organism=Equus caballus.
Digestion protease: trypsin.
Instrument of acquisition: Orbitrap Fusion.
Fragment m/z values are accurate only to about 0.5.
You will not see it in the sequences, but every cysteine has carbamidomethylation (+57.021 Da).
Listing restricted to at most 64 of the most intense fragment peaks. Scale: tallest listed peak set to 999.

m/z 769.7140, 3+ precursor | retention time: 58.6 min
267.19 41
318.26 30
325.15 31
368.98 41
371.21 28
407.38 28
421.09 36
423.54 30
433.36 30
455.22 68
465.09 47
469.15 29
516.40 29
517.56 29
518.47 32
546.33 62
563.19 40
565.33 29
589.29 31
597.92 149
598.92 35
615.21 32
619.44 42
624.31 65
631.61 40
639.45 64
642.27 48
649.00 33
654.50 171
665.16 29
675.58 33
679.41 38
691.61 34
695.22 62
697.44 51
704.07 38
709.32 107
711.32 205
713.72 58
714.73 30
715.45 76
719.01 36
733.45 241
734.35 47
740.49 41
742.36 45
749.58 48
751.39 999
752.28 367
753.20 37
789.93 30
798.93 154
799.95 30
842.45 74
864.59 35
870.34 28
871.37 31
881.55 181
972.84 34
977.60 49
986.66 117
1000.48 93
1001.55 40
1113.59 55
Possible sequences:
1. STFPLPDLELPSWLSN[Deamidated]GNYR | 0.35
2. STFPLPDLELPSWLSNGN[Deamidated]YR | 0.05
3. another sequence or form | 0.60
Measured neutral mass: 2306.120 Da
Ions assigned, assuming the first:
267.19 41 ?
318.26 30 ?
325.15 31 ?
368.98 41 ?
371.21 28 ?
407.38 28 ?
421.09 36 ?
423.54 30 ?
433.36 30 b4
455.22 68 ?
465.09 47 ?
469.15 29 ?
516.40 29 ?
517.56 29 ?
518.47 32 ?
546.33 62 b5
563.19 40 ?
565.33 29 ?
589.29 31 ?
597.92 149 y10++
598.92 35 ?
615.21 32 ?
619.44 42 ?
624.31 65 y5
631.61 40 ?
639.45 64 ?
642.27 48 ?
649.00 33 ?
654.50 171 y11++
665.16 29 ?
675.58 33 ?
679.41 38 ?
691.61 34 ?
695.22 62 ?
697.44 51 ?
704.07 38 ?
709.32 107 ?
711.32 205 y6
713.72 58 ?
714.73 30 ?
715.45 76 ?
719.01 36 y12++
733.45 241 b13-H2O++
734.35 47 ?
740.49 41 ?
742.36 45 b13++
749.58 48 ?
751.39 999 ?
752.28 367 ?
753.20 37 ?
789.93 30 ?
798.93 154 b14++
799.95 30 ?
842.45 74 b15++
864.59 35 ?
870.34 28 ?
871.37 31 ?
881.55 181 y15++
972.84 34 ?
977.60 49 ?
986.66 117 y17++
1000.48 93 b9
1001.55 40 b9 isotope
1113.59 55 b10